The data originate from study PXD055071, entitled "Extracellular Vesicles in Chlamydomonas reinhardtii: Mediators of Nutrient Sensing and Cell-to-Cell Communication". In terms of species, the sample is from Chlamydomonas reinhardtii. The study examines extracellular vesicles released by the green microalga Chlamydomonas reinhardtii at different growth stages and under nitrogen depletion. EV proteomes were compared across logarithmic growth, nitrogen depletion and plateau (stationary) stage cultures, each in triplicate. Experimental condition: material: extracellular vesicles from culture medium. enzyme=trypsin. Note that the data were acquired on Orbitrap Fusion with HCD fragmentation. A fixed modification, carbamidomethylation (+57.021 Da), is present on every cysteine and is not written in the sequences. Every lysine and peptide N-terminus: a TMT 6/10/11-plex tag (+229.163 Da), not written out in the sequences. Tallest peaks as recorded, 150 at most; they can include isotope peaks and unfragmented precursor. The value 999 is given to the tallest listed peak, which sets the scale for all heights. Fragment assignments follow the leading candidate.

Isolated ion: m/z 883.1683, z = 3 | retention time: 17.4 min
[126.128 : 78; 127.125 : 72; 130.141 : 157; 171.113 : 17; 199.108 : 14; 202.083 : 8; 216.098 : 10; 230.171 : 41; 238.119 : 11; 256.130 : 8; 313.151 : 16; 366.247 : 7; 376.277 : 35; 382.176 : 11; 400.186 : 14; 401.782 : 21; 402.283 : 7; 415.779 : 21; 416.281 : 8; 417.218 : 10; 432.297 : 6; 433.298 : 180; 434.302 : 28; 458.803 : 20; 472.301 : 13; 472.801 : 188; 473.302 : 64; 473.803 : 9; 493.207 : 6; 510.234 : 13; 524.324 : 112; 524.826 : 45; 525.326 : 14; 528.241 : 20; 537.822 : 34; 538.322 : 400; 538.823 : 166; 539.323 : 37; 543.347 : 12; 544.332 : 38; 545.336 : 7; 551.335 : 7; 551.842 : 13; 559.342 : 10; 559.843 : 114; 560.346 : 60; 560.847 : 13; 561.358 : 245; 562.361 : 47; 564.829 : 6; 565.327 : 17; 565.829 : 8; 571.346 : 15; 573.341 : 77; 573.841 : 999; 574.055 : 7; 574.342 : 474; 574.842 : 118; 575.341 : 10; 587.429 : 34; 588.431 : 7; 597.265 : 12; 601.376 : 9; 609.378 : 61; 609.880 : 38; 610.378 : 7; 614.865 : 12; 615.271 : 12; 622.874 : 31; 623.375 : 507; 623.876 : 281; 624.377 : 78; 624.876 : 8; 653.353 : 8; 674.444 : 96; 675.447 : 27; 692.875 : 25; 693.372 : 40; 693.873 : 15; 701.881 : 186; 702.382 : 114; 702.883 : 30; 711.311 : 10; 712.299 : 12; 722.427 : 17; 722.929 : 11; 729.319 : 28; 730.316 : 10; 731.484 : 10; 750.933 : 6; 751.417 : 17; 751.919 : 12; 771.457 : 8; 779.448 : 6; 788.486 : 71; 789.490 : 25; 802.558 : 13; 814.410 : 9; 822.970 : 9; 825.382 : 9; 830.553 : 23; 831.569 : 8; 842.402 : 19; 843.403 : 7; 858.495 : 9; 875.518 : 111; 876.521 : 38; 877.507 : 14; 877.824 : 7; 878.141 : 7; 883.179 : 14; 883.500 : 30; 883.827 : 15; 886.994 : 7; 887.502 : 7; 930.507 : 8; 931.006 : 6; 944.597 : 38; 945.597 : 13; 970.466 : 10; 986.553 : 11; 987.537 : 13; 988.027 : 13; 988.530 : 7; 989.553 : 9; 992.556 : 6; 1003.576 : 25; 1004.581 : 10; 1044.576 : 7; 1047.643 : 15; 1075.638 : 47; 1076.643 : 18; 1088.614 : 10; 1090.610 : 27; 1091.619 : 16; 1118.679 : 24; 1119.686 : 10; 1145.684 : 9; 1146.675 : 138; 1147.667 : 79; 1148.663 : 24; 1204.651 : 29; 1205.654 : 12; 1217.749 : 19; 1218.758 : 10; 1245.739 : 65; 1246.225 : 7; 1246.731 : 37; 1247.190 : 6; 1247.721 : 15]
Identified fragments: 376.277 is y1 | 433.298 is y2 | 561.358 is y3 | 674.444 is y4 | 788.486 is y5 | 875.518 is y6 | 1003.576 is y7 | 1090.610 is y8 | 1204.651 is y10 | 653.353 is y11++ | 701.881 is y12++ | 751.417 is y13++ | 587.429 is b1 | 731.484 is b3 | 366.247 is b3++ | 830.553 is b4 | 415.779 is b4++ | 944.597 is b5 | 472.801 is b5++ | 1075.638 is b6 | 538.322 is b6++ | 1146.675 is b7 | 573.841 is b7++ | 1245.739 is b8 | 623.375 is b8++ | 722.427 is b10++ | 750.933 is b11++ | 779.448 is b12++ | 822.970 is b13++ | 886.994 is b14++ | 930.507 is b15++ | 987.537 is b16++ | 543.347 is y3-H2O | 544.332 is y3-NH3 | 771.457 is y5-NH3 | 858.495 is y6-NH3 | 986.553 is y7-NH3 | 692.875 is y12-H2O++ | 693.372 is y12-NH3++ | 565.327 is b7-NH3++ | 614.865 is b8-NH3++ | 802.558 is a4 | 1047.643 is a6 | 1118.679 is a7 | 1217.749 is a8 | 171.113 is internal-AV | 199.108 is internal-PT | 202.083 is internal-SN | 216.098 is internal-SQ | 238.119 is internal-PTG-H2O | 256.130 is internal-PTG | 313.151 is internal-PTGG | 400.186 is internal-PTGGS | 528.241 is internal-PTGGSQ | 230.171 is intact tag | 126.128 is reporter | 127.125 is reporter | 130.141 is reporter | 416.281 is b4++ isotope | 434.302 is y2 isotope | 473.302 is b5++ isotope | 473.803 is b5++ 2nd isotope | 538.823 is b6++ isotope | 539.323 is b6++ 2nd isotope | 545.336 is y3-NH3 isotope | 562.361 is y3 isotope | 565.829 is b7-NH3++ isotope | 574.342 is b7++ isotope | 574.842 is b7++ 2nd isotope | 575.341 is b7++ 3rd isotope | 588.431 is b1 isotope | 623.876 is b8++ isotope | 624.377 is b8++ 2nd isotope | 624.876 is b8++ 3rd isotope | 675.447 is y4 isotope | 693.873 is y12-NH3++ isotope | 702.382 is y12++ isotope | 702.883 is y12++ 2nd isotope | 722.929 is b10++ isotope | 751.919 is y13++ isotope | 789.490 is y5 isotope | 876.521 is y6 isotope | 887.502 is b14++ isotope | 931.006 is b15++ isotope | 945.597 is b5 isotope | 1004.581 is y7 isotope | 1076.643 is b6 isotope | 1091.619 is y8 isotope | 1119.686 is a7 isotope | 1205.654 is y10 isotope | 1218.758 is a8 isotope
Putative peptide: KSGVNMAVPTGGSQSNIQGK
Match confidence: 99%
PTMs: only the fixed ones
Calculated mass: 2646.4732 Da
Precursor error: +3.7 ppm
From protein: Uncharacterized protein (CHLRE_02g077850v5, A0A2K3E0A7)
Position in protein: 711-730
Organism: Chlamydomonas reinhardtii
Measured neutral mass: 2646.483 Da